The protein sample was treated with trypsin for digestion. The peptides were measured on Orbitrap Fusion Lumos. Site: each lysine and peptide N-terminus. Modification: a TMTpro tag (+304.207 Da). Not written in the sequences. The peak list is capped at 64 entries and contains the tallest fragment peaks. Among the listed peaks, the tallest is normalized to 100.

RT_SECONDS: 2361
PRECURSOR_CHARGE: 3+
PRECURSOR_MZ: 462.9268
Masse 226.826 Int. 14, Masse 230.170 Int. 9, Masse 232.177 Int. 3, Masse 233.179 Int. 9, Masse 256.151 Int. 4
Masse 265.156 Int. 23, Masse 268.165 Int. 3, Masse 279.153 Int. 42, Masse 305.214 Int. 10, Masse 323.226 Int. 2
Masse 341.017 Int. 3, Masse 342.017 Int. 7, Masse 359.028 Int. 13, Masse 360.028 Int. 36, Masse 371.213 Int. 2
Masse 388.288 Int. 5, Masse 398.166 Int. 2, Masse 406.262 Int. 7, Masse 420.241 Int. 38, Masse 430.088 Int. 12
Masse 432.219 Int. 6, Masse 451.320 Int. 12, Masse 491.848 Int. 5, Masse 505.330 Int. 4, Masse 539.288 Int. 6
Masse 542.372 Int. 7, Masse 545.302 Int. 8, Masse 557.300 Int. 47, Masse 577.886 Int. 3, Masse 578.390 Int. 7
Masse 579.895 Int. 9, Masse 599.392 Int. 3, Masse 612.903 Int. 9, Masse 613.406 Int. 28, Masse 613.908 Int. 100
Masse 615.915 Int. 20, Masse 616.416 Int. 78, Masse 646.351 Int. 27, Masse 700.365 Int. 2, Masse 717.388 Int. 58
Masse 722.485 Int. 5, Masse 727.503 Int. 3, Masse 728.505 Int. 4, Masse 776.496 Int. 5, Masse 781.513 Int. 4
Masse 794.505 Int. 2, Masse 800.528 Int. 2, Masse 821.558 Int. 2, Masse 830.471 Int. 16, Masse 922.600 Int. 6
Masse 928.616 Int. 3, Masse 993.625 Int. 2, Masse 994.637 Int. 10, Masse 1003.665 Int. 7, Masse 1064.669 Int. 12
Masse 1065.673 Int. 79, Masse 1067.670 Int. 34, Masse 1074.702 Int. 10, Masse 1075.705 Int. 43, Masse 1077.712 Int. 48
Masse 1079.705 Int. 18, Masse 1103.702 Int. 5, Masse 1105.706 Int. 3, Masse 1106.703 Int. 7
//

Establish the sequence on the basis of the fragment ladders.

Precursor m/z 462.9268, charge 3+, neutral mass 1385.759 Da.

y ions read from the C-terminal end; the starting point is water plus a proton (19.018):
y(n) 432.219: +413.201 = an open gap
y(n) 545.302: +113.083 = L/I
y(n) 646.351: +101.049 = T
y(n) 717.388: +71.037 = A
y(n) 830.471: +113.083 = L/I
Mass difference, last y ion to MH+: 556.29 = tentatively D + H, after taking off the terminal +304.21, order unknown

b series from the N-terminal end, starting value H+ (1.007):
b1 420.241: +419.234 = tentatively D, after taking off the terminal +304.21
b2 557.300: +137.059 = H

The steps fix {419.234}HLATL{413.201}, where a mass stands for residues that they leave open. L = Leu or Ile.

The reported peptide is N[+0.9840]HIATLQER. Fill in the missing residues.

The gap of 419.234 is [+304.2071]-N[+0.9840], calculated 419.234.
The gap of 413.201 is QER, calculated 413.202.
Whole peptide: calculated 1385.759 Da, measured 1385.759.

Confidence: 99%
Peak assignments:
432.219: y3
545.302: y4
646.351: y5
717.388: y6
830.471: y7
420.241: b1
557.300: b2
279.153: b2++
371.213: b4++
700.365: y6-NH3
539.288: b2-H2O
305.214: intact tag